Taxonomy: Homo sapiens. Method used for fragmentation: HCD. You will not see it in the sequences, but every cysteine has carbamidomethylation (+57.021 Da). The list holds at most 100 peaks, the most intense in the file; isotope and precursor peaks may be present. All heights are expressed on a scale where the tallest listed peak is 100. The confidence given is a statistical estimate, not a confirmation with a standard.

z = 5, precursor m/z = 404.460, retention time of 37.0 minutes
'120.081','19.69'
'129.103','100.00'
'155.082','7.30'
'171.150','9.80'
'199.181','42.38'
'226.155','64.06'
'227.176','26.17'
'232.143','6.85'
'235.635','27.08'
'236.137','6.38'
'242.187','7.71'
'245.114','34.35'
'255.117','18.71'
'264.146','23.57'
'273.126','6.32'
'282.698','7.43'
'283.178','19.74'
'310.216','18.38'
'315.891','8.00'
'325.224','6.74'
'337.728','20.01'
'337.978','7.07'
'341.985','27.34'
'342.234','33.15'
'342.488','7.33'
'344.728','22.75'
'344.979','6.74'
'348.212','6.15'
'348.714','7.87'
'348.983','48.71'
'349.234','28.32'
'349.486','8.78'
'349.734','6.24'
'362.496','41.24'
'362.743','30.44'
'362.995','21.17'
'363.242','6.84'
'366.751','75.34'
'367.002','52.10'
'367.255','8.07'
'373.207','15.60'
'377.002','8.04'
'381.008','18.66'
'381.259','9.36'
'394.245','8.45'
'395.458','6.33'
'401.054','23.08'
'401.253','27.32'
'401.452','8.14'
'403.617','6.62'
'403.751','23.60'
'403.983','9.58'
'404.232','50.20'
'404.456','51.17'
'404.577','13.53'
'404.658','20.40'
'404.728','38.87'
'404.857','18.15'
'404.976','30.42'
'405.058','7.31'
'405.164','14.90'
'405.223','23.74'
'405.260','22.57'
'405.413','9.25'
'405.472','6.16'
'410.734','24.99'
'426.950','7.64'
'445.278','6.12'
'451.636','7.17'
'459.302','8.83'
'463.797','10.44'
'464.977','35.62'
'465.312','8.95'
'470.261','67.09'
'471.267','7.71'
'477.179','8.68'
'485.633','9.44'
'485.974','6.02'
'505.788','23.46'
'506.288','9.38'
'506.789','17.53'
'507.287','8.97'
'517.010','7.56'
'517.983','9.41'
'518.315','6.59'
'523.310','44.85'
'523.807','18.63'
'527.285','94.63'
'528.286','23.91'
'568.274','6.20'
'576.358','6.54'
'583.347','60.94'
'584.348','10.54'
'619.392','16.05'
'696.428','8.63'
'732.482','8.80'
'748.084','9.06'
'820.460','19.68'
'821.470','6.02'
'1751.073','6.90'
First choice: KLPKPPAKLPKPPVGPKPE (90%)
Protein: Signal-transducing adaptor protein 2 (STAP2, Q9UGK3)
Position in protein: 340-358
Protein's organism: Homo sapiens
Order taken from the database: K1-L2, P3-K4, P6-A7, K8-L9, P10-K11, P18-E19
Interpreted peaks:
ion	m/z
y5	527.285
y4	470.261
prec^5	404.456
y10^2	523.310
b13^3	464.977
y2	245.114
prec-NH3^5 13C	401.253
y4^2	235.635
y8^2	410.734
y5 13C	528.286
y5^2	264.146
prec-NH3^5	401.054
prec^5 13C	404.658
internal GPK	283.178
y8	820.460
y10^2 13C	523.807
prec^5 13C2	404.857
internal PKPPAK	619.392
y3	373.207
y14^3	485.633
y15^3	517.983
b13^3 13C	465.312
b7	732.482
internal KPPA	394.245
prec-NH3^5 13C2	401.452
b2	242.187
y4 13C	471.267
b15^3	517.010
b5^2	282.698
prec^5 13C3	405.058
b9^3	325.224
y15^3 13C	518.315
y4^2 13C	236.137
y8 13C	821.470